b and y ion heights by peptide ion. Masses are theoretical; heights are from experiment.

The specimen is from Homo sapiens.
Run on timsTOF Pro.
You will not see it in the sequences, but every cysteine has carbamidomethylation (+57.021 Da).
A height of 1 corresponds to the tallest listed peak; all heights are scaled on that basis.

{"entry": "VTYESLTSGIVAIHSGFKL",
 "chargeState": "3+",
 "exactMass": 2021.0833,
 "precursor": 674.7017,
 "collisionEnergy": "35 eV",
 "peakList": [[464.287,0.74,"y4"],[493.229,0.62,"b4"],[551.319,0.89,"y5"],[571.340,0.89,"y11++"],[614.856,0.81,"y12++"],[665.380,0.15,"y13++"],[688.378,0.68,"y6"],[721.922,0.61,"y14++"],[765.438,0.72,"y15++"],[801.462,0.86,"y7"],[829.959,0.36,"y16++"],[872.499,0.51,"y8"],[911.491,0.46,"y17++"],[962.015,1.00,"y18++"],[971.567,0.43,"y9"],[1084.651,0.69,"y10"],[1141.673,0.51,"y11"],[1228.705,0.55,"y12"],[1329.753,0.15,"y13"]]}

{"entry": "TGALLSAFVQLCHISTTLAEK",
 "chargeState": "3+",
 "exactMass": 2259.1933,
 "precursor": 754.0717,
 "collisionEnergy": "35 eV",
 "peakList": [[230.114,0.48,"b3"],[343.198,0.94,"b4"],[347.193,1.00,"y3"],[460.277,0.30,"y4"],[543.314,0.79,"b6"],[561.324,0.80,"y5"],[749.404,0.90,"y7"],[750.398,0.51,"y13++"],[756.406,0.46,"b14++"],[761.419,0.51,"b8"],[823.932,0.71,"y14++"],[859.451,0.94,"y15++"],[860.488,0.34,"b9"],[862.488,0.38,"y8"],[902.967,0.91,"y16++"],[957.511,0.12,"b18++"],[959.509,0.56,"y17++"],[999.547,0.56,"y9"],[1016.051,0.44,"y18++"],[1159.578,0.26,"y10"],[1272.662,0.85,"y11"]]}

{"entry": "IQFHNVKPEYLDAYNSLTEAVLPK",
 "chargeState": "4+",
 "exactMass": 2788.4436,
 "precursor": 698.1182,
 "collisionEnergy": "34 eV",
 "peakList": [[244.166,0.32,"y2"],[357.250,0.14,"y3"],[379.226,0.14,"y7++"],[389.218,0.09,"b3"],[434.245,0.17,"b7++"],[435.768,0.18,"y8++"],[456.318,0.13,"y4"],[479.284,0.16,"y9++"],[526.277,0.28,"b4"],[527.355,0.16,"y5"],[536.306,0.09,"y10++"],[547.293,0.20,"b9++"],[628.825,0.29,"b10++"],[640.320,0.15,"b5"],[656.398,0.39,"y6"],[685.367,0.13,"b11++"],[739.389,0.21,"b6"],[742.880,0.25,"b12++"],[757.445,1.00,"y7"],[778.399,0.42,"b13++"],[859.930,0.25,"b14++"],[867.484,0.11,"b7"],[870.529,0.07,"y8"],[916.952,0.20,"b15++"],[957.562,0.20,"y9"],[960.468,0.04,"b16++"],[961.991,0.06,"y17++"],[1071.604,0.13,"y10"]]}

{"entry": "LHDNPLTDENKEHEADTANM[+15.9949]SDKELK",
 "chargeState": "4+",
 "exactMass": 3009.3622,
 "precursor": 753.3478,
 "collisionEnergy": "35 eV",
 "peakList": [[251.150,0.58,"b2"],[260.197,0.78,"y2"],[345.682,0.42,"b6++"],[366.177,0.98,"b3"],[389.239,0.53,"y3"],[480.220,1.00,"b4"],[490.740,0.65,"y8++"],[517.334,0.23,"y4"],[526.258,0.83,"y9++"],[575.262,0.51,"b10++"],[577.273,0.38,"b5"],[632.361,0.22,"y5"],[634.295,0.35,"y11++"],[669.814,0.88,"y12++"],[690.357,0.10,"b6"],[703.831,0.50,"b12++"],[719.393,0.70,"y6"],[734.335,0.75,"y13++"],[802.865,0.38,"y14++"],[866.429,0.50,"y7"],[867.386,0.39,"y15++"],[906.432,0.45,"b8"],[929.914,0.39,"b16++"],[980.438,0.65,"b17++"],[980.472,0.19,"y8"],[1015.956,0.43,"b18++"],[1072.978,0.75,"b19++"],[1149.517,0.22,"b10"],[1152.557,0.19,"y10"],[1161.014,0.54,"y20++"],[1267.583,0.24,"y11"]]}

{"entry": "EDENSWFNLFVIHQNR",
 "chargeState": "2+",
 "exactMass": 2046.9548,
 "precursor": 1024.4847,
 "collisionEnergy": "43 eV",
 "peakList": [[374.119,0.22,"b3"],[417.220,0.79,"y3"],[488.162,0.36,"b4"],[554.279,1.00,"y4"],[575.194,0.50,"b5"],[667.363,0.75,"y5"],[761.274,0.18,"b6"],[766.432,0.71,"y6"],[908.342,0.34,"b7"],[913.500,0.54,"y7"],[1026.584,0.35,"y8"],[1135.469,0.29,"b9"],[1140.627,0.08,"y9"],[1282.537,0.20,"b10"],[1287.696,0.18,"y10"],[1381.606,0.22,"b11"],[1473.775,0.21,"y11"]]}

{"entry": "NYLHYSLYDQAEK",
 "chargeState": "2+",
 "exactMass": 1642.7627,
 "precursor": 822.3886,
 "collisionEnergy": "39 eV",
 "peakList": [[276.155,0.15,"y2"],[278.114,0.53,"b2"],[347.193,0.43,"y3"],[391.198,0.79,"b3"],[475.251,0.71,"y4"],[528.257,1.00,"b4"],[590.278,0.39,"y5"],[691.320,0.73,"b5"],[753.341,0.35,"y6"],[778.352,0.32,"b6"],[866.425,0.19,"y7"],[891.436,0.15,"b7"],[953.457,0.66,"y8"],[1054.499,0.46,"b8"],[1116.521,0.53,"y9"],[1169.526,0.22,"b9"],[1253.580,0.36,"y10"],[1297.585,0.30,"b10"],[1366.664,0.17,"y11"],[1368.622,0.09,"b11"]]}

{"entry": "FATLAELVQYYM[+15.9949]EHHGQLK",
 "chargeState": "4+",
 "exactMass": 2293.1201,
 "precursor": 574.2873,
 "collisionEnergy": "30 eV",
 "peakList": [[219.113,0.29,"b2"],[320.160,0.39,"b3"],[360.201,0.49,"y6++"],[433.245,0.28,"b4"],[445.277,0.47,"y4"],[498.240,0.54,"y8++"],[504.282,0.35,"b5"],[579.772,0.47,"y9++"],[582.336,1.00,"y5"],[633.324,0.50,"b6"],[661.303,0.45,"y10++"],[719.395,0.38,"y6"],[725.333,0.43,"y11++"],[746.408,0.28,"b7"],[774.867,0.06,"y12++"],[831.409,0.35,"y13++"],[845.477,0.17,"b8"],[848.437,0.35,"y7"],[931.449,0.29,"y15++"],[987.991,0.15,"y16++"],[995.473,0.25,"y8"],[1158.536,0.14,"y9"],[1321.599,0.26,"y10"]]}

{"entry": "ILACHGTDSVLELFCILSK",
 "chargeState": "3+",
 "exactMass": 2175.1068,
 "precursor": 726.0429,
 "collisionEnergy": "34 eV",
 "peakList": [[347.229,0.29,"y3"],[384.210,1.00,"y6++"],[440.752,0.75,"y7++"],[460.313,0.40,"y4"],[527.753,0.52,"b10++"],[561.815,0.48,"y9++"],[584.295,0.58,"b11++"],[595.302,0.20,"b5"],[620.344,0.43,"y5"],[648.816,0.45,"b12++"],[652.324,0.42,"b6"],[767.412,0.20,"y6"],[868.398,0.18,"b8"],[880.496,0.32,"y7"],[955.430,0.32,"b9"],[975.477,0.36,"y17++"],[1009.539,0.23,"y8"],[1032.019,0.29,"y18++"],[1054.499,0.37,"b10"],[1122.623,0.18,"y9"]]}

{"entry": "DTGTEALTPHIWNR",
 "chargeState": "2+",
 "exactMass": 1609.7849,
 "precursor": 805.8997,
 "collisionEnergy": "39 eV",
 "peakList": [[289.162,0.66,"y2"],[375.151,0.98,"b4"],[475.241,0.57,"y3"],[504.194,0.41,"b5"],[575.231,0.42,"b6"],[588.325,0.55,"y4"],[688.315,0.62,"b7"],[789.362,0.54,"b8"],[822.437,1.00,"y6"],[923.485,0.76,"y7"],[1023.474,0.35,"b10"],[1036.569,0.57,"y8"]]}

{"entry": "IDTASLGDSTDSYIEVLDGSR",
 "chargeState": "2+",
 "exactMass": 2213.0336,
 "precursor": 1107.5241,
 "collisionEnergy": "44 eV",
 "peakList": [[229.118,0.57,"b2"],[262.151,0.84,"y2"],[319.172,1.00,"y3"],[330.166,0.47,"b3"],[401.203,0.31,"b4"],[434.199,0.80,"y4"],[488.235,0.80,"b5"],[547.283,0.98,"y5"],[601.319,0.70,"b6"],[646.352,0.18,"y6"],[658.341,0.36,"b7"],[773.368,0.39,"b8"],[775.394,0.75,"y7"],[860.400,0.42,"b9"],[888.479,0.66,"y8"],[961.447,0.48,"b10"],[1051.542,0.26,"y9"],[1076.474,0.19,"b11"],[1138.574,0.34,"y10"],[1163.506,0.34,"b12"],[1253.601,0.09,"y11"],[1326.570,0.37,"b13"],[1354.649,0.49,"y12"],[1441.681,0.47,"y13"],[1556.708,0.48,"y14"],[1613.729,0.35,"y15"],[1667.765,0.21,"b16"]]}

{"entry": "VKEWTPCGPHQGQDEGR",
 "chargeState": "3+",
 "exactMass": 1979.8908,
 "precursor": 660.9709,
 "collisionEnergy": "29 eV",
 "peakList": [[228.171,0.07,"b2"],[232.140,0.36,"y2"],[357.213,0.35,"b3"],[361.183,0.26,"y3"],[540.745,0.23,"y10++"],[543.293,0.30,"b4"],[596.782,0.28,"b10++"],[604.269,0.28,"y5"],[620.760,0.28,"y11++"],[644.340,0.25,"b5"],[660.811,0.39,"b11++"],[661.290,0.41,"y6"],[669.286,1.00,"y12++"],[719.810,0.16,"y13++"],[789.349,0.42,"y7"],[810.865,0.31,"b14++"],[812.850,0.25,"y14++"],[877.371,0.57,"y15++"],[941.418,0.29,"y16++"],[1080.482,0.10,"y10"],[1337.565,0.10,"y12"]]}

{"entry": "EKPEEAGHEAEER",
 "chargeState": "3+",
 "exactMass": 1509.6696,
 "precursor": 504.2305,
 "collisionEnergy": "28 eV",
 "peakList": [[304.162,0.29,"y2"],[385.675,0.60,"y6++"],[414.186,0.33,"y7++"],[433.204,0.44,"y3"],[449.704,0.50,"y8++"],[504.225,0.53,"b9++"],[504.241,0.63,"y4"],[514.226,0.40,"y9++"],[578.747,0.43,"y10++"],[627.273,0.80,"y11++"],[633.284,1.00,"y5"],[691.321,0.49,"y12++"],[741.341,0.31,"b7"],[770.343,0.28,"y6"],[827.364,0.69,"y7"],[898.401,0.06,"y8"],[1027.444,0.56,"y9"],[1156.487,0.16,"y10"]]}

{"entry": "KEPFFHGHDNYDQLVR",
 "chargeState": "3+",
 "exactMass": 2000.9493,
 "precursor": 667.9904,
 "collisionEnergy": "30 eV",
 "peakList": [[258.145,0.28,"b2"],[502.266,0.28,"b4"],[515.330,0.25,"y4"],[548.254,0.27,"b9++"],[580.278,0.30,"y9++"],[608.789,0.40,"y10++"],[630.357,0.24,"y5"],[649.334,0.20,"b5"],[677.318,0.24,"y11++"],[686.807,0.25,"b11++"],[744.321,0.21,"b12++"],[750.853,0.25,"y12++"],[786.393,0.32,"b6"],[793.420,0.39,"y6"],[808.350,0.17,"b13++"],[824.387,0.26,"y13++"],[843.415,0.19,"b7"],[864.892,0.37,"b14++"],[872.913,1.00,"y14++"],[907.463,0.24,"y7"],[914.426,0.28,"b15++"],[937.434,0.31,"y15++"],[1022.490,0.17,"y8"],[1216.571,0.13,"y10"]]}